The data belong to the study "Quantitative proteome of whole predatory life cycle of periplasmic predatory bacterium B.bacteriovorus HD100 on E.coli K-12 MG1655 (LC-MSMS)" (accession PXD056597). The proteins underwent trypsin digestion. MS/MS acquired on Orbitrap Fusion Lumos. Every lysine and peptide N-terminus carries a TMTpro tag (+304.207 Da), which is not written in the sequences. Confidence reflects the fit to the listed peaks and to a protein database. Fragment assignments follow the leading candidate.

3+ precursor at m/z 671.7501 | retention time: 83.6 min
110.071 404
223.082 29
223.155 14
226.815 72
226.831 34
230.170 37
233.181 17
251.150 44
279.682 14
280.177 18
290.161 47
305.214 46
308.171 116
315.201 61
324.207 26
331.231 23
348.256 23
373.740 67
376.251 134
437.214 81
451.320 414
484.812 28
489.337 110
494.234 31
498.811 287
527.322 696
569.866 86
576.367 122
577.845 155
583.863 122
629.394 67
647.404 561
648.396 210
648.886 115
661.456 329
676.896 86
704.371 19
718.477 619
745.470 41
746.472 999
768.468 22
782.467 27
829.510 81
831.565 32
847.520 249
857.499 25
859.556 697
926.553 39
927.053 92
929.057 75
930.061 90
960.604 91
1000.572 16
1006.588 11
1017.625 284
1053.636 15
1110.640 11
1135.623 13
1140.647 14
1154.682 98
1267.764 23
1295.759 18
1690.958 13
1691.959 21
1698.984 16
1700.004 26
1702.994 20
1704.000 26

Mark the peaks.
y1 +K (451.320), y3 +PI (661.456), y3++ (331.231), y4 +G (718.477), y5 +E (847.520), y6 +L (960.604), y7 +G (1017.625), y8 +H (1154.682), y8++ (577.845), y9 +I (1267.764), b1 +A (376.251), b2 +I (489.337), b3 +S (576.367), b4 +A (647.404), b5 +V (746.472), b6 +I (859.556), b7++ +H (498.811), b8 +G (1053.636), b8++ (527.322), b9++ +L (583.863), b10 +E (1295.759), b11++ +G (676.896), y5-H2O (829.510), b4-H2O (629.394), a1 (348.256), a6 (831.565), int. IH-CO (223.155), int. IH (251.150), int. IHG (308.171), int. HGLE (437.214), imm. H (110.071), cleaved tag (305.214)

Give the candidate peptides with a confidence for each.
{"AISAVIHGLEGPIK": "very strong, 99%"}